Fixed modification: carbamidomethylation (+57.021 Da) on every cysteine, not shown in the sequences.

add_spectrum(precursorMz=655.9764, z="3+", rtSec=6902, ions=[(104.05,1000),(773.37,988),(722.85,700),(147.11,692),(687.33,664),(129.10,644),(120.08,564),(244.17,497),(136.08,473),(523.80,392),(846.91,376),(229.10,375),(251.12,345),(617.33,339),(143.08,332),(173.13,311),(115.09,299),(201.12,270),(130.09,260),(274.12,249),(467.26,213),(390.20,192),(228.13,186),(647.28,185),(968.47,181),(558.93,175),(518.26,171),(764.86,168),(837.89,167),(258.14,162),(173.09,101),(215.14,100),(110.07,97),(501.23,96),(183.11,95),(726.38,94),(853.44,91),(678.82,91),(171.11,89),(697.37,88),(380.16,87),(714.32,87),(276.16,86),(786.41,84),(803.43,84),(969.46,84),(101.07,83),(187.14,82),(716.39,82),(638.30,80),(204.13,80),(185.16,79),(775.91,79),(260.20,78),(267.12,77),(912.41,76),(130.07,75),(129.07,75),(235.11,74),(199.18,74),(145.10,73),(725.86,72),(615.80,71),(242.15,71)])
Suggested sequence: AAMFTAGSNFN(+0.98)HVVQNEK, probability 90% / AAMFTAGSN(+0.98)FNHVVQNEK, probability 5%
Positional isomers that this scan does not fully resolve.
Formula: C85H128N24O28S; Calculated mass: 1964.9051 Da; Mass error: +1.2 ppm; Matched intensity: 68%; Backbone bonds with an ion: 13 of 17; Observed mass: 1964.907 Da; Residues the ladder does not order: G7-F10
Interpreted peaks (first sequence): 147.11 [y1], 276.16 [y2], 390.20 [y3], 518.26 [y4], 617.33 [y5], 716.39 [y6], 853.44 [y7], 968.47 [y8], 687.33 [y12++], 722.85 [y13++], 773.37 [y14++], 846.91 [y15++], 912.41 [y16++], 143.08 [b2], 274.12 [b3], 129.10 [y1-H2O], 130.09 [y1-NH3], 258.14 [y2-H2O], 501.23 [y4-NH3], 251.12 [y4-NH3++], 678.82 [y12-NH3++], 714.32 [y13-NH3++], 764.86 [y14-NH3++], 837.89 [y15-H2O++], 115.09 [a2], 129.07 [int. AG], 145.10 [int. TA-CO], 173.09 [int. TA], 228.13 [int. VQ], 380.16 [int. MFT], 101.07 [Q immonium], 104.05 [M immonium], 110.07 [H immonium], 120.08 [F immonium]

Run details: Material from Homo sapiens was analysed. Recorded for this sample: material: colorectal tissue, microdissected cells (FFPE); clinical group: adenoma. Protease: trypsin. The peptide ions were fragmented by HCD.